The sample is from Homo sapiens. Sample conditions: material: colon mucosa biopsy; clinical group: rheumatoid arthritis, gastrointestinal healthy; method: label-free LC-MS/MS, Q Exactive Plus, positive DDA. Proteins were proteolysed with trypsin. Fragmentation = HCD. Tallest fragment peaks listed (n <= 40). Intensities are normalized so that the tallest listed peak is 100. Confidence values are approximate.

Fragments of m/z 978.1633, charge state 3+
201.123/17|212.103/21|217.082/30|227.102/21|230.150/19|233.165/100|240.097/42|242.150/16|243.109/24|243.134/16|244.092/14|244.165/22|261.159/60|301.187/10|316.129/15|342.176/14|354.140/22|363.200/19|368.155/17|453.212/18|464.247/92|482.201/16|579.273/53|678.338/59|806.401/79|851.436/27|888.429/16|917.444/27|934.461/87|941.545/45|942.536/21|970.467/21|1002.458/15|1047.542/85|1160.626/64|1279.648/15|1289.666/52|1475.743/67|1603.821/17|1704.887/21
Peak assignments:
y6 678.338
y7 806.401
y8 934.461
y9 1047.542
y10 1160.626
y11 1289.666
y12 1475.743
y13 1603.821
y14 1704.887
b2 261.159
b7 888.429
b8-NH3 970.467
a2 233.165
Best hit: FLEQQNQVLQTKWELLQQMN[Deamidated]VGTR - 0.85
Modified residues: deamidation on N20; Elemental formula: C129H206N36O40S; Calculated monoisotopic mass: 2931.4913 Da; Bond coverage: 11 of 23; Protein match: Keratin, type II cytoskeletal 2 epidermal (KRT2, P35908); Residues: 198-221